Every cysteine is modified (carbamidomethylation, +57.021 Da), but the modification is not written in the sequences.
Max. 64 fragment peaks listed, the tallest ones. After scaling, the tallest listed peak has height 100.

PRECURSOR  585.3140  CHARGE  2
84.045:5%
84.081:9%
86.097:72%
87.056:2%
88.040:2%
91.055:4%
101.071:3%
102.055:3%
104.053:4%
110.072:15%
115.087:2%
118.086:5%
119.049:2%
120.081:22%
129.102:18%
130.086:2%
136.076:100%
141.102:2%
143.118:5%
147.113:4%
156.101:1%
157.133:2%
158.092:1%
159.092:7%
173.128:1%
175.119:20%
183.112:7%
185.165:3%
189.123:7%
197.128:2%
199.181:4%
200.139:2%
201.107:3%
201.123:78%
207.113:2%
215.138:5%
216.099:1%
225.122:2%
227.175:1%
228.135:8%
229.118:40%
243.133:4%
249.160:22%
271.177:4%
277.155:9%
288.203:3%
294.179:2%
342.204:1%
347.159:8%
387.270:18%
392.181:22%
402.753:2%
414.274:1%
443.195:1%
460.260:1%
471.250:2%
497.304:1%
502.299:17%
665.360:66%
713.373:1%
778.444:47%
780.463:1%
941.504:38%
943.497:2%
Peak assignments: 175.119: y1, 288.203: y2, 387.270: y3, 502.299: y4, 665.360: y5, 778.444: y6, 941.504: y7, 229.118: b2, 392.181: b3, 158.092: y1-NH3, 271.177: y2-NH3, 88.040: a1, 201.123: a2, 249.160: internal LY-CO, 277.155: internal LY, 86.097: L/I immonium, 136.076: Y immonium
Putative IDs:
* DLYLYDVLR (confident, 99%)
Calculated monoisotopic mass: 1168.6128 Da | Intensity explained: 74% | Protein's organism: Nematostella vectensis | Neutral mass: 1168.613 Da | Order taken from the database: D1-L2

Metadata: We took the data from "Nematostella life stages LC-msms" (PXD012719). The origin of the sample is Nematostella vectensis. Digested with trypsin. Recorded on Q Exactive. Note that fragments of known charge are reported as if singly charged.